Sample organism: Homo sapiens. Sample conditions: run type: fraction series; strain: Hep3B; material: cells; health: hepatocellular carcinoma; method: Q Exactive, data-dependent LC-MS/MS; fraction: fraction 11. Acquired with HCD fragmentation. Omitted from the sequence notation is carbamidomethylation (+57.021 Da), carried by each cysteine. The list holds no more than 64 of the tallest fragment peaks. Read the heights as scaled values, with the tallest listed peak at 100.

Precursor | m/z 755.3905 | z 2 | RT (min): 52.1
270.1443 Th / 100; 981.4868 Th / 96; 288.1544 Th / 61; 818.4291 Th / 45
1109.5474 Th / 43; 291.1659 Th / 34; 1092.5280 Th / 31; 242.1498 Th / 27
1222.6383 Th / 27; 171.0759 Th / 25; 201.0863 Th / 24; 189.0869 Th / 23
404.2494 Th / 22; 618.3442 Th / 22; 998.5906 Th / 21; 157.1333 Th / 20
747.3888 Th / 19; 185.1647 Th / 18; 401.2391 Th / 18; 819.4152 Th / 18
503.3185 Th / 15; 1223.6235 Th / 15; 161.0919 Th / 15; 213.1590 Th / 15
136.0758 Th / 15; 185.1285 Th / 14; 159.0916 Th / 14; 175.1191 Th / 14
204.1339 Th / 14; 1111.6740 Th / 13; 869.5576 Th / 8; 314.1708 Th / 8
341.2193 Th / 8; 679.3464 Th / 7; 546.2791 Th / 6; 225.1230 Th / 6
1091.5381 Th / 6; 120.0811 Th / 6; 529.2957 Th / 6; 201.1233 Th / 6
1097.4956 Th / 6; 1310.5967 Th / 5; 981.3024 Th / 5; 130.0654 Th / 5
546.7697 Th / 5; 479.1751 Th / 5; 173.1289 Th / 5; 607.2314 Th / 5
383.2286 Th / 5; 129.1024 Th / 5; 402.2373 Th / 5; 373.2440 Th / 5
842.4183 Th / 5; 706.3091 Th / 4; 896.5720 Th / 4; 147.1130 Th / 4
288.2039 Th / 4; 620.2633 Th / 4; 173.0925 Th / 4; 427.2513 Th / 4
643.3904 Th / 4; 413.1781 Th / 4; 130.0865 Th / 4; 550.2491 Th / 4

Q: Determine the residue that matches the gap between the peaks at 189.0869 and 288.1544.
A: The observed gap, 99.0675, agrees with the residue mass of valine (V), 99.0684.

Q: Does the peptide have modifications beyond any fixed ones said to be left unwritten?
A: None.

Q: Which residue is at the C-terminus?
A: Lysine (K).

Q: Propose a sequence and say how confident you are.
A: STVLQYAEDVLSGK
Match confidence: 0.99
Could also be: none found

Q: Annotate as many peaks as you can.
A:
- 129.1024: y1-H2O
- 130.0865: y1-NH3
- 136.0758: Y immonium
- 147.1130: y1
- 161.0919: a2
- 171.0759: b2-H2O
- 173.0925: int. AE-CO
- 173.1289: int. TV-CO
- 185.1647: int. VL-CO
- 189.0869: b2
- 201.0863: int. AE
- 201.1233: int. TV
- 204.1339: y2
- 213.1590: int. VL
- 242.1498: int. LQ
- 270.1443: b3-H2O
- 288.1544: b3
- 291.1659: y3
- 341.2193: int. VLQ
- 373.2440: a4
- 383.2286: b4-H2O
- 401.2391: b4
- 404.2494: y4
- 479.1751: int. YAED
- 503.3185: y5
- 529.2957: b5
- 546.7697: y10-NH3++
- 618.3442: y6
- 747.3888: y7
- 818.4291: y8
- 981.4868: y9
- 1091.5381: y10-H2O
- 1092.5280: y10-NH3
- 1109.5474: y10
- 1222.6383: y11

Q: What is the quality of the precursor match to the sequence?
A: The calculated value is m/z 755.3934, and the resulting error is -3.8 ppm.